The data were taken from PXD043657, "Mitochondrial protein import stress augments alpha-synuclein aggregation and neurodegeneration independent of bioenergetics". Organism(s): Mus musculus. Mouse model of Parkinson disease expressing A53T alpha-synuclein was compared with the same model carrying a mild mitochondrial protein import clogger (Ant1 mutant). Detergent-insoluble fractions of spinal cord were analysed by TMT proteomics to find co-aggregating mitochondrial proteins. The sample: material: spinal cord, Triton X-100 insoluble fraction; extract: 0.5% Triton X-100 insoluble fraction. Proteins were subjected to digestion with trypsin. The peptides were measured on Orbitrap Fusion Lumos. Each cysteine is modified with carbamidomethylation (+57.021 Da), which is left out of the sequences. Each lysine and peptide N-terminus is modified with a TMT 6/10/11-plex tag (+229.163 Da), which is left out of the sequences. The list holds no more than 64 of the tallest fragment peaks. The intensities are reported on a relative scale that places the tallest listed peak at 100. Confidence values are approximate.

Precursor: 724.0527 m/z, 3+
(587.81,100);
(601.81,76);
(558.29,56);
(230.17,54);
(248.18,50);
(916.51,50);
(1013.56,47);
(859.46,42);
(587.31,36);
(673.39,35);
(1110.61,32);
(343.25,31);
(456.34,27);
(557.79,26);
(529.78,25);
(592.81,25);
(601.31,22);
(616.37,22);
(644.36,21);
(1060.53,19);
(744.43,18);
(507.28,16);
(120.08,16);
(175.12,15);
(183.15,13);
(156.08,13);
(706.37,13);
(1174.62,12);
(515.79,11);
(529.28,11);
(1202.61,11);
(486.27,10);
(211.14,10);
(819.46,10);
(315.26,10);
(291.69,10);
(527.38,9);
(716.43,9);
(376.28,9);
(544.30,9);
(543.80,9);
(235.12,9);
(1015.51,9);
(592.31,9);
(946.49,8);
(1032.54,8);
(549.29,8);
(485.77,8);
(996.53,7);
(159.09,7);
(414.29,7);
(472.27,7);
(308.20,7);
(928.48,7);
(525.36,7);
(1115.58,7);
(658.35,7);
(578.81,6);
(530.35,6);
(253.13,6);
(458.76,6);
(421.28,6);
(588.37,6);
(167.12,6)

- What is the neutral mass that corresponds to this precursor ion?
  Result 2169.136 Da; calc: (m/z − 1.00728) × 3.

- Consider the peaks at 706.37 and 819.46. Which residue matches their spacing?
  The separation is 113.09, consistent with leucine or isoleucine (L/I) at residue mass 113.08.

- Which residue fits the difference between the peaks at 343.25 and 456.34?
  The spacing of 113.09 matches leucine or isoleucine (L/I), whose residue mass is 113.08.

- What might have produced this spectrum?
  LLCGADSNPPPLLTWMR
Conf.: 99%

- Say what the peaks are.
  immonium W (159.09); y1 (175.12); cleaved tag (230.17); int(PPL) (308.20); a1 (315.26); b1 (343.25); int(PPLL) (421.28); b2 (456.34); y7++ (458.76); y8++ (507.28); a3 (588.37); b3 (616.37); b4 (673.39); y5 (706.37); a5 (716.43); b5 (744.43); y6 (819.46); b6 (859.46); y7 (916.51); b7-H2O (928.48); b7 (946.49); y8-NH3 (996.53); y8 (1013.56); a8 (1032.54); b8 (1060.53); y9 (1110.61)

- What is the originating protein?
  Myelin-associated glycoprotein (Mag, P20917), residues 259 to 275.

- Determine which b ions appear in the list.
  b1, b2, b3, b4, b5, b6, b7 and b8.

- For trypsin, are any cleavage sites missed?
  No.

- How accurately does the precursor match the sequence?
  The theoretical value, m/z 724.0499, yields a relative error of +3.9 ppm.